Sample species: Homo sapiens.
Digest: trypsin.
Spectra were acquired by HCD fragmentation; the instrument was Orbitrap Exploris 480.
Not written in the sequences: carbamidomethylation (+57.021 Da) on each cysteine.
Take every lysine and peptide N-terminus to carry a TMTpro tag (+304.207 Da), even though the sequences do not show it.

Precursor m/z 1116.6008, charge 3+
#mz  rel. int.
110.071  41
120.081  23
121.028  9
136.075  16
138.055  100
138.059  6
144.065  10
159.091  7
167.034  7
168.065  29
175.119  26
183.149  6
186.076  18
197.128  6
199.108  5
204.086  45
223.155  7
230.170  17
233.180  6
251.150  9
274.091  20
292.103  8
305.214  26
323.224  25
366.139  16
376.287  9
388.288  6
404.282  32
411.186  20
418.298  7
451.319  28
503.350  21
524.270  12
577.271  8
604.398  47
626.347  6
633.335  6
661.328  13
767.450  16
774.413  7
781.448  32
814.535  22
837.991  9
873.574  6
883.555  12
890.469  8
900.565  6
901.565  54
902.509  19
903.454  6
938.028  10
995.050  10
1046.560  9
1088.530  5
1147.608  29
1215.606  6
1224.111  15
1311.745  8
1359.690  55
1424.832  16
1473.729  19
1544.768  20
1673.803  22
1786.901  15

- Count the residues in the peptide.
  The peptide is 28 residues long.

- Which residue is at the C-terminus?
  R, arginine.

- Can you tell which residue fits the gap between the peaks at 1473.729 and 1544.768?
  The step is 71.039; alanine (A) has residue mass 71.037 and matches it.

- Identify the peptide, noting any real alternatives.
  VVTPLSPPTN[+0.9840]LHLEANPDTGVLTVSWER (confidence 0.95)

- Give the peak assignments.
  110.071 is imm(H), 159.091 is imm(W), 175.119 is y(1), 199.108 is TP internal, 223.155 is LH-CO internal, 251.150 is LH internal, 305.214 is cleaved tag, 376.287 is a(1), 404.282 is b(1), 411.186 is PPTN[+0.9840] internal, 503.350 is b(2), 524.270 is PPTN[+0.9840]L internal, 577.271 is y(4), 604.398 is b(3), 661.328 is PPTN[+0.9840]LH internal, 781.448 is b(12)^2, 814.535 is b(5), 837.991 is b(13)^2, 873.574 is a(6), 883.555 is b(6)-H2O, 890.469 is y(7), 901.565 is b(6), 902.509 is b(14)^2, 938.028 is b(15)^2, 995.050 is b(16)^2, 1046.560 is y(9), 1147.608 is y(10), 1215.606 is y(22)-NH3^2, 1224.111 is y(22)^2, 1311.745 is b(10), 1359.690 is y(12), 1424.832 is b(11), 1473.729 is y(13), 1544.768 is y(14), 1673.803 is y(15), 1786.901 is y(16)

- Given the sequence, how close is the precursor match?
  The error is +2.2 ppm relative to the theoretical m/z of 1116.5984.

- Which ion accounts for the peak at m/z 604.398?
  Ion b(3) is the peak at m/z 604.398: the first 3 residues (VVT), charge 1+.